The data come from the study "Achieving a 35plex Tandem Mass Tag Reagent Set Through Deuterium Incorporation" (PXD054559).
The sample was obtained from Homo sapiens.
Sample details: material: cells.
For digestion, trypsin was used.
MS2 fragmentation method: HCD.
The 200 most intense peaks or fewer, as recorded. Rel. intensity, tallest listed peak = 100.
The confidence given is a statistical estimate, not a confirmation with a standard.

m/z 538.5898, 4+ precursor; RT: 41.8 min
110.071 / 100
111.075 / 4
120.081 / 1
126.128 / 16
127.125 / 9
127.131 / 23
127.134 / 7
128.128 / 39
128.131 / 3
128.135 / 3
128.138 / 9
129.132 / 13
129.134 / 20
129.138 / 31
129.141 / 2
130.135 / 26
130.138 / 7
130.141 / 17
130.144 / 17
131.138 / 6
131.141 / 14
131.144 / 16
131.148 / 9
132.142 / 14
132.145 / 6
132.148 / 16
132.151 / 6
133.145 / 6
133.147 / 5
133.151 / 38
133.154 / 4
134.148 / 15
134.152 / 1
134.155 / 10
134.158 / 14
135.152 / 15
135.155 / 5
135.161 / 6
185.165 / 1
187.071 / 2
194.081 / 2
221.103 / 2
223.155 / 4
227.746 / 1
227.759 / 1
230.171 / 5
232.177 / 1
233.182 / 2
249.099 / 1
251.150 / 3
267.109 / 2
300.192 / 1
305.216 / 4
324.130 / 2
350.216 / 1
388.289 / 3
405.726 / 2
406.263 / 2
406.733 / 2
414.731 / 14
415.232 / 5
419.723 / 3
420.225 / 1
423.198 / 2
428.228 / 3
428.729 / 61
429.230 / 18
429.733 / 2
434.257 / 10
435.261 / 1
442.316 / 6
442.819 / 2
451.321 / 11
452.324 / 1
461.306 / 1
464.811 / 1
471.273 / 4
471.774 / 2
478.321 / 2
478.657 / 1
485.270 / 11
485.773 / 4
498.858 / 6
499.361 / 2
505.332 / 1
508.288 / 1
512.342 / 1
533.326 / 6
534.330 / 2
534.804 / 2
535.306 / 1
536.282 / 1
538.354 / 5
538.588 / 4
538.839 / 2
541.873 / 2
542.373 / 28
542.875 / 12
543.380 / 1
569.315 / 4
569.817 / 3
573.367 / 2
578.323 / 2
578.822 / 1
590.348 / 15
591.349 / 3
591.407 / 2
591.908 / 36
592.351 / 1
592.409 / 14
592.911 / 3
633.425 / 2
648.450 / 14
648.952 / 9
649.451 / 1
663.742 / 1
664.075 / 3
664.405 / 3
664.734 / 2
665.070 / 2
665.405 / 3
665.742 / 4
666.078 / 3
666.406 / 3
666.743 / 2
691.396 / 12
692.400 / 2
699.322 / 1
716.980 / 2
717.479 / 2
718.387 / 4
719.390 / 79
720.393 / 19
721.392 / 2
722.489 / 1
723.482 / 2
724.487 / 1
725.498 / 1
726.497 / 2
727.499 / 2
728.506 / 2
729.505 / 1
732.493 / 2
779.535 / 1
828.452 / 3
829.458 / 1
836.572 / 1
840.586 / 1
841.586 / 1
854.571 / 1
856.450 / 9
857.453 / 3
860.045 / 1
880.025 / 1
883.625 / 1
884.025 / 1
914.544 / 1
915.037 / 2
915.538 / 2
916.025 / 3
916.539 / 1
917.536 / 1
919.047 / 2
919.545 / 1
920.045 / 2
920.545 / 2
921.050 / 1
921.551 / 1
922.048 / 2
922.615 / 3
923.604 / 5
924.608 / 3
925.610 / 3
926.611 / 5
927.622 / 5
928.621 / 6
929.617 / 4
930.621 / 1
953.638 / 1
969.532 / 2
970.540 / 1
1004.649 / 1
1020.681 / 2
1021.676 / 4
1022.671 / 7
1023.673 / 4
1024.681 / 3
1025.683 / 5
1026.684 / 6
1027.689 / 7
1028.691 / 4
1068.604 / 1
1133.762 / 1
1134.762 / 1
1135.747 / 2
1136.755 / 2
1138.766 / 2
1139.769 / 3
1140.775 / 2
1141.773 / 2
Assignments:
451.321  y1
883.625  y2
442.316  y2 2+
498.858  y3 2+
542.373  y4 2+
591.908  y5 2+
648.450  y6 2+
716.980  y7 2+
478.321  y7 3+
573.367  y10 3+
434.257  b1
533.326  b2
590.348  b3
719.390  b4
856.450  b5
428.729  b5 2+
969.532  b6
485.270  b6 2+
1068.604  b7
534.804  b7 2+
578.323  b8 2+
419.723  b5-H2O 2+
569.315  b8-H2O 2+
406.263  a1
505.332  a2
691.396  a4
828.452  a5
538.588  prec 4+
187.071  internal GE
223.155  internal HL-CO
249.099  internal EH-H2O
251.150  internal HL
267.109  internal EH
300.192  internal LVS
324.130  internal GEH
423.198  internal VGEH
633.425  internal SIK(+304.21)
732.493  internal VSIK(+304.21)
110.071  imm(H)
305.216  cleaved tag
126.128  reporter
127.125  reporter
127.131  reporter
127.134  reporter
128.128  reporter
128.131  reporter
128.135  reporter
128.138  reporter
129.132  reporter
129.134  reporter
129.138  reporter
129.141  reporter
130.135  reporter
130.138  reporter
130.141  reporter
130.144  reporter
131.138  reporter
131.141  reporter
131.144  reporter
131.148  reporter
132.142  reporter
132.145  reporter
132.148  reporter
132.151  reporter
133.145  reporter
133.147  reporter
133.151  reporter
133.154  reporter
134.148  reporter
134.152  reporter
134.155  reporter
134.158  reporter
135.152  reporter
135.155  reporter
135.161  reporter
111.075  imm(H) 13C
420.225  b5-H2O 2+ 13C
429.230  b5 2+ 13C
429.733  b5 2+ 13C2
435.261  b1 13C
442.819  y2 2+ 13C
452.324  y1 13C
478.657  y7 3+ 13C
485.773  b6 2+ 13C
499.361  y3 2+ 13C
534.330  b2 13C
535.306  b7 2+ 13C
538.839  prec 4+ 13C
542.875  y4 2+ 13C
543.380  y4 2+ 13C2
569.817  b8-H2O 2+ 13C
578.822  b8 2+ 13C
591.349  b3 13C
592.351  b3 13C2
592.409  y5 2+ 13C
592.911  y5 2+ 13C2
648.952  y6 2+ 13C
649.451  y6 2+ 13C2
692.400  a4 13C
717.479  y7 2+ 13C
720.393  b4 13C
721.392  b4 13C2
829.458  a5 13C
857.453  b5 13C
970.540  b6 13C
Top hit: (+304.21)-EVGEHLVSIK(+304.21)K(+304.21)
Estimated confidence: secure
Alternatives: nothing close
PTMs: a TMTpro tag on the N-terminus, a TMTpro tag on K10 and a TMTpro tag on K11 | Chemical formula: C79[13C]21H170N18[15N]6O26 | Theoretical neutral mass: 2150.3245 Da | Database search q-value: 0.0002 | Source protein: Filamin-B (FLNB, O75369) | Species: Homo sapiens | Observed mass: 2150.330 Da | Residues whose order the peaks leave open: none